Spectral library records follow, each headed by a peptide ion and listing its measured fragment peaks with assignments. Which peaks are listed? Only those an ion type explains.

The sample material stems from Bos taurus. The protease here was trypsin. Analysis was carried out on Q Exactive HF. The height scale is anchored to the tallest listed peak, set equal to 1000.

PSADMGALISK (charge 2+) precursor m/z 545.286
84.081;222 [immonium K-NH3]
86.097;1000 [immonium L/I]
129.102;408 [y_1-H2O]
130.086;141 [y_1-NH3]
147.112;304 [y_1]
157.097;663 [a_2]
167.081;207 [b_2-H2O]
173.129;170 [internal IS-CO]
185.092;596 [b_2]
185.127;87 [internal AL]
201.123;158 [internal IS]
216.134;108 [y_2-H2O]
234.145;745 [y_2]
238.117;242 [b_3-H2O]
242.149;77 [internal GAL]
256.129;156 [b_3]
347.227;184 [y_3]
371.155;458 [b_4]
375.129;104 [internal ADMG]
460.308;134 [y_4]
536.275;102 [prec-H2O++]
588.370;206 [y_6]
630.254;153 [b_7]
719.404;278 [y_7]
743.338;162 [b_8]
834.434;195 [y_8]
905.475;473 [y_9]
992.504;563 [y_10]
How sure: 99%